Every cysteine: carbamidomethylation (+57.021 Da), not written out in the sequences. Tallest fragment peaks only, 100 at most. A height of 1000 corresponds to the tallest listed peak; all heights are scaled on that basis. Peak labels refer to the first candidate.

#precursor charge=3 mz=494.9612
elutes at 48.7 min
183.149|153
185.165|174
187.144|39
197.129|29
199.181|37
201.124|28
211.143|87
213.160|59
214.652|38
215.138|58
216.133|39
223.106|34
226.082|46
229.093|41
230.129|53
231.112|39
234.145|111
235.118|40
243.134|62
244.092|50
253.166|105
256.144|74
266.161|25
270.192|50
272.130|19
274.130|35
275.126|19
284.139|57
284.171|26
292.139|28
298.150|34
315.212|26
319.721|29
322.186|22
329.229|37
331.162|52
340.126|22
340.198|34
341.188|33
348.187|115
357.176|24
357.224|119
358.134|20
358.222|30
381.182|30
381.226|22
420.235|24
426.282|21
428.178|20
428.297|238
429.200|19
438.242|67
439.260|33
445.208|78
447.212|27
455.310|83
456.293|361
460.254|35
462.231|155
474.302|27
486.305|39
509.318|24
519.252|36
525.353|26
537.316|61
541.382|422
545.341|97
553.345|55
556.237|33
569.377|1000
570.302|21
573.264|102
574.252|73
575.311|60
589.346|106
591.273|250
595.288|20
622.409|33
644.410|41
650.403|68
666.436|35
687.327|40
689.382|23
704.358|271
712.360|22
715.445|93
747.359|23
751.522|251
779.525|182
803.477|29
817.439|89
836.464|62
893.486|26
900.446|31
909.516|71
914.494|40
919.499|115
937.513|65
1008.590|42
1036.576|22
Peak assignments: 234.145 [y_2 +SK]; 348.187 [y_3 +N]; 462.231 [y_4 +N]; 591.273 [y_5 +E]; 704.358 [y_6 +I]; 817.439 [y_7 +L]; 914.494 [y_8 +P]; 270.192 [b_2 +IR]; 357.224 [b_3 +S]; 456.293 [b_4 +V]; 569.377 [b_5 +L]; 666.436 [b_6 +P]; 216.133 [y_2-H2O]; 331.162 [y_3-NH3]; 445.208 [y_4-NH3]; 223.106 [y_4-NH3^2+]; 573.264 [y_5-H2O]; 574.252 [y_5-NH3]; 687.327 [y_6-NH3]; 253.166 [b_2-NH3]; 340.198 [b_3-NH3]; 329.229 [a_3]; 428.297 [a_4]; 541.382 [a_5]; 183.149 [internal LP-CO]; 185.165 [internal VL-CO]; 211.143 [internal LP]; 213.160 [internal VL]; 215.138 [internal IE-CO]; 226.082 [internal EN-H2O]; 229.093 [internal NN]; 243.134 [internal IE]; 244.092 [internal EN]; 340.126 [internal ENN-H2O]; 357.176 [internal IEN]; 358.134 [internal ENN]
Candidates:
  IRSVLPLIENNSK: very high
Molecular formula: C65H115N19O20
Monoisotopic mass: 1481.8566 Da
Share of listed intensity explained: 61%
Bond coverage: 10 of 12
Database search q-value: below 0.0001
Protein: Paraflagellar rod component (LMXM_36_4230, E9ATK7)
Residues: 446-458
Species: Leishmania mexicana
Precursor neutral mass: 1481.862 Da
Residues the ladder does not order: I1-R2, S12-K13

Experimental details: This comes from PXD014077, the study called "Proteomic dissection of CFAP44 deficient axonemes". The origin of the sample is Leishmania mexicana MHOM/GT/2001/U1103. Experimental condition: strain: MHOM/GT/2001/U1103 Cas9 T7; material: flagellar skeletons (axonemes) of promastigotes; genotype: parental (Cas9 T7); extract: detergent- and salt-insoluble flagellar skeleton fraction. Enzymatic digestion was performed using trypsin. Acquisition: HCD on Q Exactive.